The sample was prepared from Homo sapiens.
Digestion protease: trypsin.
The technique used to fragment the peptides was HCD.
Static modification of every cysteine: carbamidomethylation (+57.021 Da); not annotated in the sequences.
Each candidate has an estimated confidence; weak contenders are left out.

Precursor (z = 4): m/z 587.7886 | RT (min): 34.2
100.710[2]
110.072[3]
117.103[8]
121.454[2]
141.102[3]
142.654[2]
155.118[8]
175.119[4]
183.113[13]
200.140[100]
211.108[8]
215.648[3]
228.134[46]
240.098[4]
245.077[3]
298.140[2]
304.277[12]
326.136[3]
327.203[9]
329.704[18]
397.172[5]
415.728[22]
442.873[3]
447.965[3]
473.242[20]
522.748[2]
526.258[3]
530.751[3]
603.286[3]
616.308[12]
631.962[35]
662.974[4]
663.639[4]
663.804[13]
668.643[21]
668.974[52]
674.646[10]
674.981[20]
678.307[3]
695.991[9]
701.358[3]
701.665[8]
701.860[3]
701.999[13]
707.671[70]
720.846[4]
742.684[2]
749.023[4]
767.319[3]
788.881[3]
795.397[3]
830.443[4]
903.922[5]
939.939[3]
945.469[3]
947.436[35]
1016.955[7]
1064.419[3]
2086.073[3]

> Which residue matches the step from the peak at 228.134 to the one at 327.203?
Between the peaks lies a gap of 99.069, matching valine (V), for which the residue mass is 99.068.

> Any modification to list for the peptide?
Yes, it has deamidation on N13.

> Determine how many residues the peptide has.
20 amino acid residues.

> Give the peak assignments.
175.119 y1 +R; 215.648 y3^2 +VR; 329.704 y5^2 +VE; 830.443 y7 +GD; 415.728 y7^2; 945.469 y8 +N[Deamidated]; 473.242 y8^2; 530.751 y9^2 +D; 663.804 y11^2 +HE; 442.873 y11^3; 788.881 y13^2 +HL; 526.258 y13^3; 903.922 y15^2 +TE; 947.436 y16^2 +S; 631.962 y16^3; 674.646 y17^3 +Q; 707.671 y18^3 +V; 228.134 b2 +NI; 327.203 b3 +V; 211.108 b2-NH3; 200.140 a2; 245.077 ED internal; 110.072 imm. H; 674.981 y17^3 13C

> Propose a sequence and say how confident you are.
NIVQSTEHLHEDN[Deamidated]GDVEVRR
P(correct): 99%

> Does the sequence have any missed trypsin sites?
1, after R19.

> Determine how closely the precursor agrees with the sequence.
Calculated m/z 587.7861 implies an error of +4.3 ppm.

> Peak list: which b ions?
b2 and b3.